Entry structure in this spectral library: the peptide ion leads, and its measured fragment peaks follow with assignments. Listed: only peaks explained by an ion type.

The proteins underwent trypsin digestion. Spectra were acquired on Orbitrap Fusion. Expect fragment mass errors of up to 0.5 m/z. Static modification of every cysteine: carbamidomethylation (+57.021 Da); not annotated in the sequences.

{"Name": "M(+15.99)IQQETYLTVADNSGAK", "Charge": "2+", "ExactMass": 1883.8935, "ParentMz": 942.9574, "peaks": {"129.1": [33.69, "y_1-H2O"],"147.1": [31.96, "y_1"],"233.0": [86.16, "a_2"],"258.1": [29.63, "y_3-NH3"],"261.1": [46.21, "b_2"],"389.2": [45.80, "b_3"],"591.2": [35.01, "y_6"],"662.3": [93.85, "y_7"],"761.3": [47.78, "y_8"],"803.9": [28.09, "y_15-H2O++"],"812.7": [25.78, "y_15++"],"862.3": [100.00, "y_9"],"910.4": [62.66, "b_7"],"933.8": [59.86, "p-H2O++"],"975.5": [89.68, "y_10"],"1138.5": [46.10, "y_11"],"1239.6": [47.06, "y_12"],"1368.5": [26.33, "y_13"]}}
Confidence in the match: 99%

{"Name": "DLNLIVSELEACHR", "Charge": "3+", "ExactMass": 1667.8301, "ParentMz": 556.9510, "peaks": {"175.2": [11.61, "y_1"],"201.1": [100.00, "a_2"],"229.1": [28.61, "b_2"],"343.1": [25.37, "b_3"],"393.2": [8.62, "y_6++"],"456.2": [11.39, "b_4"],"472.2": [11.08, "y_3"],"501.2": [25.12, "y_8++"],"543.2": [20.79, "y_4"],"544.3": [10.14, "y_4 M+1"],"550.7": [33.20, "y_9++"],"607.2": [16.27, "y_10++"],"672.2": [19.19, "y_5"],"720.8": [17.08, "y_12++"],"785.3": [20.63, "y_6"],"786.3": [8.98, "y_6 M+1"],"914.3": [13.66, "y_7"],"1001.4": [42.94, "y_8"],"1002.4": [22.00, "y_8 M+1"],"1100.5": [24.78, "y_9"],"1101.5": [14.31, "y_9 M+1"]}}
Confidence in the match: 99%

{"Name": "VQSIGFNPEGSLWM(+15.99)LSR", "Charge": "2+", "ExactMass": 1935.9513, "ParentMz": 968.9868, "peaks": {"228.1": [21.13, "b_2"],"262.1": [11.77, "y_2"],"297.1": [17.82, "b_3-H2O"],"315.1": [30.18, "b_3"],"375.2": [8.65, "y_3"],"410.2": [14.34, "b_4-H2O"],"522.2": [8.06, "y_4"],"596.2": [15.16, "y_10++"],"615.3": [11.00, "b_6-NH3"],"708.2": [12.07, "y_5"],"729.3": [9.83, "b_7-NH3"],"755.2": [9.66, "y_13++"],"825.3": [9.66, "b_8-H2O"],"855.4": [8.68, "y_15++"],"908.4": [10.89, "y_7"],"965.5": [20.26, "y_8"],"1191.5": [100.00, "y_10"],"1192.5": [58.59, "y_10 M+1"],"1305.6": [18.13, "y_11"],"1452.7": [8.14, "y_12"],"1509.6": [11.35, "y_13"]}}
Confidence in the match: 99%

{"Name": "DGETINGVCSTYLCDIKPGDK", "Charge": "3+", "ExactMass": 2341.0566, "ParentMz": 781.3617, "peaks": {"136.1": [42.76, "Imm-Y"],"147.1": [23.56, "y_1"],"173.1": [38.88, "b_2"],"302.2": [31.91, "b_3"],"385.1": [73.25, "b_4-H2O"],"403.1": [33.21, "b_4"],"416.1": [97.87, "y_4"],"417.2": [28.88, "y_4 M+1"],"498.2": [32.60, "b_5-H2O"],"544.2": [30.95, "y_5"],"657.3": [39.67, "y_6"],"772.4": [43.26, "y_7"],"779.3": [41.34, "y_13++"],"856.8": [57.04, "y_15++"],"914.4": [100.00, "y_16++"],"932.4": [29.84, "y_8"],"970.9": [38.65, "y_17++"],"1021.4": [46.76, "y_18++"],"1045.5": [27.81, "y_9"]}}
Confidence in the match: 99%